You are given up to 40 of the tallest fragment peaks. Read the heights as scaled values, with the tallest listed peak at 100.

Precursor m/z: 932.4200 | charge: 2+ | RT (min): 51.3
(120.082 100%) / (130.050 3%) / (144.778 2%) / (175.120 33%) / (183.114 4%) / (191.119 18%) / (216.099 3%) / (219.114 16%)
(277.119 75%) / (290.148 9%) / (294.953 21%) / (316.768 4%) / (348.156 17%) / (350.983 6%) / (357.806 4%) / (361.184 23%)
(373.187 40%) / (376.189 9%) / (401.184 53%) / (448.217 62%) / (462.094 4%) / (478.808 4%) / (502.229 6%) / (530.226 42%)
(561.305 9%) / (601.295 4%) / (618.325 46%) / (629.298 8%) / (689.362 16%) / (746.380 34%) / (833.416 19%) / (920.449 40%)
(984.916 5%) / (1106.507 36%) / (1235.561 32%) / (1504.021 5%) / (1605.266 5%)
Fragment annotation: F immonium = 120.082, y1 = 175.120, int. AF-28 = 191.119, int. SGA = 216.099, int. AF = 219.114, int. FE = 277.119, y2 = 290.148, int. AFE = 348.156, y3 = 361.184, a4 = 373.187, int. FEV = 376.189, b4 = 401.184, y4 = 448.217, a5 = 502.229, b5 = 530.226, y5 = 561.305, y6-17 = 601.295, y6 = 618.325, b6 = 629.298, y7 = 689.362, y8 = 746.380, y9 = 833.416, y10 = 920.449, y12 = 1106.507, y13 = 1235.561
Peptide call: (pyro)-QAAFEVEGESSGAGLSADR [0.99]
Modifications: cyclisation to pyroglutamate on the N-terminus
Calculated mass: 1862.8282 Da
Explained intensity: 92%
Backbone bonds with an ion: 14 of 18
Source protein: Engulfment and cell motility protein 3 (ELMO3, Q96BJ8)
Measured neutral mass: 1862.825 Da
Residues whose order the peaks leave open: Q1-F4, G8-E9

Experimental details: The sample derives from Homo sapiens. Cleaved with trypsin. The spectra were recorded with HCD fragmentation.